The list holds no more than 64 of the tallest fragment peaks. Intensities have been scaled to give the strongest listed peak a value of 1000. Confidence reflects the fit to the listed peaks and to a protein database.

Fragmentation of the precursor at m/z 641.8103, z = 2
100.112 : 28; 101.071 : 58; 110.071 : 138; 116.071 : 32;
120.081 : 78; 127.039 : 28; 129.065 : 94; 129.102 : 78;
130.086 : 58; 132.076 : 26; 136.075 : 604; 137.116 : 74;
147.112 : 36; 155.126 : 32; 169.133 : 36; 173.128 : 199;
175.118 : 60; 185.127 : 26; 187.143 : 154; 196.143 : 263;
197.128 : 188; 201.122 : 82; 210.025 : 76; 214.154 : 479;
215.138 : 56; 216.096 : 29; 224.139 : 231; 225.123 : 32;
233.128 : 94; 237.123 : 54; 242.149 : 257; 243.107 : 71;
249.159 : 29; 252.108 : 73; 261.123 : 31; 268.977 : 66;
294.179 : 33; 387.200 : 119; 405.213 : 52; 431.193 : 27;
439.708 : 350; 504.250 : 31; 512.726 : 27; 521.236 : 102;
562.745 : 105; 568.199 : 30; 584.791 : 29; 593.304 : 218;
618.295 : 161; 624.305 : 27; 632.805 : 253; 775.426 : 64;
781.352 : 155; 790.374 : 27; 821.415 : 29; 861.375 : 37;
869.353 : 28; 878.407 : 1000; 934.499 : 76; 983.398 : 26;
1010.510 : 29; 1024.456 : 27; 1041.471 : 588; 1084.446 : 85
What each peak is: [(175.118, "y1"), (504.250, "y4"), (618.295, "y5"), (781.352, "y6"), (878.407, "y7"), (439.708, "y7^2+"), (1041.471, "y8"), (521.236, "y8^2+"), (242.149, "b2"), (405.213, "b3"), (861.375, "y7-NH3"), (431.193, "y7-NH3^2+"), (512.726, "y8-NH3^2+"), (224.139, "b2-H2O"), (225.123, "b2-NH3"), (387.200, "b3-H2O"), (101.071, "a1"), (214.154, "a2"), (632.805, "p-H2O^2+"), (216.096, "int(SQ)"), (233.128, "int(YP-CO)"), (261.123, "int(YP)"), (136.075, "immonium Y")]
Interpretation: QIYPYNNSQR
How sure: 0.99
PTMs: none | Chemical formula: C56H83N17O18 | Matched intensity: 62% | Backbone bonds with an ion: 6 of 9 | Source protein: Pseudokinase FAM20A (FAM20A, Q96MK3) | Taxon: Homo sapiens

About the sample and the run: The specimen is from Homo sapiens. The study asks how similar mesenchymal stem cells derived from human embryonic stem cells are to bone marrow-derived mesenchymal stem cells, using the parental embryonic stem cells as reference, by RNA-seq and SILAC proteomics. For proteomics, the three cell types were SILAC-labelled (light, medium, heavy) and mixed 1:1:1. Each mix was split into cytosolic, nuclear and chromatin-bound fractions in three replicates, and each was analysed in 12 peptide fractions. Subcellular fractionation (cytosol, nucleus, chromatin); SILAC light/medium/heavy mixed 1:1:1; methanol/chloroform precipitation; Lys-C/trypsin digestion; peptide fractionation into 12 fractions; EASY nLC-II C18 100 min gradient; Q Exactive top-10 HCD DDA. Sample conditions: material: cultured cells; method: SILAC triplex (light, medium, heavy), Q Exactive HCD DDA; mixed cell types: embryonic stem cells, embryonic stem cell-derived MSC, bone marrow-derived MSC; extract: cytosolic protein fraction; fraction: 11. enzyme=trypsin. Peptide fragmentation: HCD.